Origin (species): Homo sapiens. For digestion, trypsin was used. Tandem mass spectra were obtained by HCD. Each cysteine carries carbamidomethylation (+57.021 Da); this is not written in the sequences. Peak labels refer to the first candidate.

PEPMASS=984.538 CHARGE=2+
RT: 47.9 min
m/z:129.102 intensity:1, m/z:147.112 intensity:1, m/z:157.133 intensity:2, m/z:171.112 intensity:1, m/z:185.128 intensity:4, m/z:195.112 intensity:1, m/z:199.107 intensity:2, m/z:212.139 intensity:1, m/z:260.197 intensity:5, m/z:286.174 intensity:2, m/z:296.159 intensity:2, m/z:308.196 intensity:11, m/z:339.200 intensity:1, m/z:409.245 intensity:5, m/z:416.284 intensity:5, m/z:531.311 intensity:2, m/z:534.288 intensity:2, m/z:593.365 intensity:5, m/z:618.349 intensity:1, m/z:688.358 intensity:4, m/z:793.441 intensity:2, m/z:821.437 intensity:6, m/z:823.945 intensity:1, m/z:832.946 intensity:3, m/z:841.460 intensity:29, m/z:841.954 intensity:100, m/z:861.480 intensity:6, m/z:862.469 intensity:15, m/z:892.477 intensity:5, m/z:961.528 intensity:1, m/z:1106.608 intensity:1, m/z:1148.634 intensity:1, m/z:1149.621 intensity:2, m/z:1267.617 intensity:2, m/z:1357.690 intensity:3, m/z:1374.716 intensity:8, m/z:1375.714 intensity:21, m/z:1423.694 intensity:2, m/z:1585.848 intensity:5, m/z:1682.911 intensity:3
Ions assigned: 129.10 = y1-H2O | 147.11 = y1 | 157.13 = a2 | 171.11 = internal TP-CO | 185.13 = b2 | 195.11 = internal PP | 199.11 = internal TP | 260.20 = y2 | 286.17 = b3 | 296.16 = internal TPP | 308.20 = internal PPL | 409.25 = internal ITPP | 416.28 = y4 | 531.31 = y5 | 534.29 = internal PPLPE | 593.37 = b6 | 618.35 = y6 | 688.36 = y13++ | 793.44 = y15++ | 832.95 = y16-H2O++ | 841.95 = y16++ | 862.47 = y8 | 892.48 = y17++ | 961.53 = y9 | 1106.61 = b11 | 1149.62 = y11 | 1357.69 = y13-H2O | 1375.71 = y13 | 1585.85 = y15 | 1682.91 = y16
Candidates, best first:
- AITPPLPESTVPFSN[Deamidated]GVLK (99%)
Modifications: deamidation on N15 | Formula: C91H146N20O28 | Monoisotopic mass: 1967.0615 Da | Backbone bonds with an ion: 12 of 18 | Organism: Homo sapiens | Neutral mass: 1967.061 Da | Residues whose order the peaks leave open: A1-I2, P5-L6, P7-E8, S9-T10, P12-F13, G16-V17